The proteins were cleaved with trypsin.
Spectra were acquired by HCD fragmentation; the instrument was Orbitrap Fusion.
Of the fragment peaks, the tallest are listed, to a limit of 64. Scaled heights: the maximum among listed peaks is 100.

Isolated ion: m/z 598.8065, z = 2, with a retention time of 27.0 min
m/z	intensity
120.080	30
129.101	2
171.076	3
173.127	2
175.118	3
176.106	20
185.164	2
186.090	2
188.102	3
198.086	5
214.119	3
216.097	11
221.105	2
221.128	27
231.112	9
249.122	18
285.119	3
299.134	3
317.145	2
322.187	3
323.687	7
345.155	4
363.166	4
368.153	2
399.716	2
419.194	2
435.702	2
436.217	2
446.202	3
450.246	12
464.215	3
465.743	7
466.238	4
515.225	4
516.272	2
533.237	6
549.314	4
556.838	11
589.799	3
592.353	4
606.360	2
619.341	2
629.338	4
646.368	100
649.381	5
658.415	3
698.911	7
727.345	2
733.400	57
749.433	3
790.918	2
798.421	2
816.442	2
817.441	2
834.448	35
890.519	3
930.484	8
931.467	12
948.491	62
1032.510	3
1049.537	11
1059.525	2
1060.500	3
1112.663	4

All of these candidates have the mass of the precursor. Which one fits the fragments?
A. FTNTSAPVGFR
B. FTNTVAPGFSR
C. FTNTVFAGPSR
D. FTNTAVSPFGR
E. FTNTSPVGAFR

Answer: E
Per candidate, the matched b and y ions number 11 for A, 9 for B, 8 for C, 8 for D and 13 for E.

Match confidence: 99%
Ions assigned:
120.080: immonium F
175.118: y1
188.102: internal TN-CO
198.086: internal TN-H2O
216.097: internal TN
221.128: a2
231.112: b2-H2O
249.122: b2
299.134: internal TNT-H2O
317.145: internal TNT
322.187: y2
323.687: y6^2+
345.155: b3-H2O
363.166: b3
436.217: a4
446.202: b4-H2O
450.246: y4
464.215: b4
465.743: y9-H2O^2+
466.238: y9-NH3^2+
516.272: y10-H2O^2+
533.237: b5-H2O
549.314: y5
589.799: precursor-H2O^2+
629.338: y6-NH3
646.368: y6
733.400: y7
816.442: y8-H2O
817.441: y8-H2O M+1
834.448: y8
930.484: y9-H2O
931.467: y9-NH3
948.491: y9
1032.510: y10-NH3
1049.537: y10